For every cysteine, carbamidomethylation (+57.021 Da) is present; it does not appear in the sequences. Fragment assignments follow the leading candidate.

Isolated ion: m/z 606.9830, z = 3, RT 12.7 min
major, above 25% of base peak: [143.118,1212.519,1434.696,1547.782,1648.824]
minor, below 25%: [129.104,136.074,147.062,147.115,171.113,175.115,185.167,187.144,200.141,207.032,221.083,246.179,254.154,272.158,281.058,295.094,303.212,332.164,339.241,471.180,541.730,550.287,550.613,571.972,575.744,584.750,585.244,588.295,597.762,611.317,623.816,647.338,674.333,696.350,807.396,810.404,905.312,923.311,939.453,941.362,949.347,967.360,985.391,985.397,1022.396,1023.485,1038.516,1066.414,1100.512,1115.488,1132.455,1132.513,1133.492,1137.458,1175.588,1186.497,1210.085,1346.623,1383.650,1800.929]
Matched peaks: 303.212 is y2 +KR, 647.338 is y5 +QTD, 810.404 is y6 +Y, 939.453 is y7 +E, 1038.516 is y8 +V, 1175.588 is y9 +H, 588.295 is y9^2, 623.816 is y10^2 +A, 674.333 is y11^2 +T, 1434.696 is y12 +S, 1547.782 is y13 +I, 1648.824 is y14 +T, 171.113 is b2 +GI, 272.158 is b3 +T, 254.154 is b3-H2O, 143.118 is a2, 136.074 is Y immonium
Ranking:
#1 GITISTAHVEYQTDKR (0.98)
Elemental formula: C78H127N23O27 | Share of listed intensity explained: 44% | Bonds covered: 11 of 15 | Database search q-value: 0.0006 | Observed mass: 1817.927 Da

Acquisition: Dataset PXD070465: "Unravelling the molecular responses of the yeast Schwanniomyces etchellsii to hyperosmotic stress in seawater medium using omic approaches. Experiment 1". Experimental condition: organism: Schwanniomyces etchellsii; strain: CECT 11406; material: yeast cells. Proteins were subjected to digestion with trypsin. The mass spectrometer used for acquisition was TripleTOF 6600+.